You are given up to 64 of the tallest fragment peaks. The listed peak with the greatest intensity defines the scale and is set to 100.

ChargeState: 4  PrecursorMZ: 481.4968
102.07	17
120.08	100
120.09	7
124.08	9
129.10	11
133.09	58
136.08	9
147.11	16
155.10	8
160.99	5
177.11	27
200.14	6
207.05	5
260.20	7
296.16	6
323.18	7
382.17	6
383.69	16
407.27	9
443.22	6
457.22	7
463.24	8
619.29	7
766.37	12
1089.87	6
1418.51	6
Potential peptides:
#1 SHSHGLFFNDFNLFLK | 90%
Modified residues: none; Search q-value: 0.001; Protein's organism: Saccharomyces cerevisiae; Precursor neutral mass: 1921.958 Da
Fragment matches: {"imm(F)": 120.08, "y1-18": 129.10, "y1": 147.11, "y2": 260.20, "b7^2": 383.69, "y3": 407.27, "b8^2": 457.22, "b6": 619.29, "b7": 766.37}

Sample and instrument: Sample origin: Saccharomyces cerevisiae. The study screens AMPylated (and phosphorylated) proteins in yeast mitochondria from wild-type cells and cells lacking the SelO-family AMPylase Fmp40. Percoll-purified mitochondria from both strains were analysed label-free, alongside Trx3-myc pull-downs from both backgrounds. A role for Atp16 serine 29 modification in ATP synthase coupling was then tested with point mutants. Conditions of this sample: material: mitochondria; genotype: fmp40 deletion; method: Orbitrap Exploris 480, DDA positive mode. For digestion, trypsin was used. Fragmentation: HCD.